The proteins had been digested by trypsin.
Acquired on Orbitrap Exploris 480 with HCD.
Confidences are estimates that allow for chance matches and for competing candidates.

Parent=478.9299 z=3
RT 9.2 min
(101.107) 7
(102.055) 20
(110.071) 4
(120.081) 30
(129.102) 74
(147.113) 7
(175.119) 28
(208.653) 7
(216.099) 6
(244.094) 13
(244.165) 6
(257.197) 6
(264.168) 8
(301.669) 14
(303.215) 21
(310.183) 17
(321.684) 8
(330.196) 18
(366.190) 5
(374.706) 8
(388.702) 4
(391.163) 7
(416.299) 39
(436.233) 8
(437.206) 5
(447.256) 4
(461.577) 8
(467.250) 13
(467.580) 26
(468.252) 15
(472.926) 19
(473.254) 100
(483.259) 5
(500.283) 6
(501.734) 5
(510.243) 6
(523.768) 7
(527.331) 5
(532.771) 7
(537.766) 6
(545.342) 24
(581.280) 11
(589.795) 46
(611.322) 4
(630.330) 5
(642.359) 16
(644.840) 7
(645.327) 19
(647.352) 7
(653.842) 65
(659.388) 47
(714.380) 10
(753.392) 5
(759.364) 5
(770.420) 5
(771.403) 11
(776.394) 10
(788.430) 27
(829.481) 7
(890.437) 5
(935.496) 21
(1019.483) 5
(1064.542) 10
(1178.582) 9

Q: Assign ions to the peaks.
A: 175.119 -> y1 +R | 303.215 -> y2 +K | 416.299 -> y3 +I | 208.653 -> y3(2+) | 545.342 -> y4 +E | 659.388 -> y5 +N | 330.196 -> y5(2+) | 788.430 -> y6 +E | 935.496 -> y7 +F | 468.252 -> y7(2+) | 1064.542 -> y8 +E | 532.771 -> y8(2+) | 1178.582 -> y9 +N | 589.795 -> y9(2+) | 653.842 -> y10(2+) +K | 436.233 -> y10(3+) | 257.197 -> b2 +KK | 129.102 -> b2(2+) | 500.283 -> b4 +NE | 647.352 -> b5 +F | 776.394 -> b6 +E | 388.702 -> b6(2+) | 890.437 -> b7 +N | 1019.483 -> b8 +E | 510.243 -> b8(2+) | 527.331 -> y4-18 | 264.168 -> y4-18(2+) | 642.359 -> y5-17 | 321.684 -> y5-17(2+) | 770.420 -> y6-18 | 771.403 -> y6-17 | 523.768 -> y8-18(2+) | 581.280 -> y9-17(2+) | 644.840 -> y10-18(2+) | 645.327 -> y10-17(2+) | 483.259 -> b4-17 | 630.330 -> b5-17 | 759.364 -> b6-17 | 437.206 -> b7-17(2+) | 501.734 -> b8-17(2+) | 101.107 -> a1 | 472.926 -> precursor-18(3+) | 473.254 -> precursor-17(3+) | 216.099 -> internal NE-28 | 244.094 -> internal NE | 391.163 -> internal NEF | 102.055 -> immonium E | 120.081 -> immonium F

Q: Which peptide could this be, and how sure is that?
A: KKNEFENEIKR [0.99]